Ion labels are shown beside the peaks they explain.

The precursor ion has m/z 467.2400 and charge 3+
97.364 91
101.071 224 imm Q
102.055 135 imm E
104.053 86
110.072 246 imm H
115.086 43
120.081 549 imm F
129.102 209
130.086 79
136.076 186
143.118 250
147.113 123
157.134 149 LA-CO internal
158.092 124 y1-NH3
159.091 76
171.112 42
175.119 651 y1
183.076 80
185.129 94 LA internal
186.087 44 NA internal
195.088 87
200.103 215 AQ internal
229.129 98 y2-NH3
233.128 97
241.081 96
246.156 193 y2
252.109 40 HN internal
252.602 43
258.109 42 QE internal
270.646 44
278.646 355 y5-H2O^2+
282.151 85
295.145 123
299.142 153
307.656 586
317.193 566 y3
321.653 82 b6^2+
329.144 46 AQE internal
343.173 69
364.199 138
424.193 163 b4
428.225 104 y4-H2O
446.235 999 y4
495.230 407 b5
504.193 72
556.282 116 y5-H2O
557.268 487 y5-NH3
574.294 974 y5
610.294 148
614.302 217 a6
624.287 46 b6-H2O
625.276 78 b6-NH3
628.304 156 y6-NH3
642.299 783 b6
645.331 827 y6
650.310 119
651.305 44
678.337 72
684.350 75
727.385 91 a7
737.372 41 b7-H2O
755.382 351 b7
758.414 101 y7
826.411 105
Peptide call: ATHNAFLAQEAAR
ID confidence: high, 99%
Mods: none
Elemental formula: C60H94N20O19
Theoretical neutral mass: 1398.7004 Da
Precursor error: -1.6 ppm
Intensity explained: 74%
Bonds covered: 9 of 12
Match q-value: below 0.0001
Protein match: Transcriptional regulator, GntR family (Pden_1722, A1B2S5)
Organism: Paracoccus denitrificans
Residues whose order the peaks leave open: A1-N4

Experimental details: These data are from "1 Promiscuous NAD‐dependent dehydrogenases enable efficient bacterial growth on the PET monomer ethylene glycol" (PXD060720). Species sampled: Paracoccus denitrificans SD1. Proteins were cut into peptides with trypsin. Acquisition: HCD on Orbitrap Exploris 480.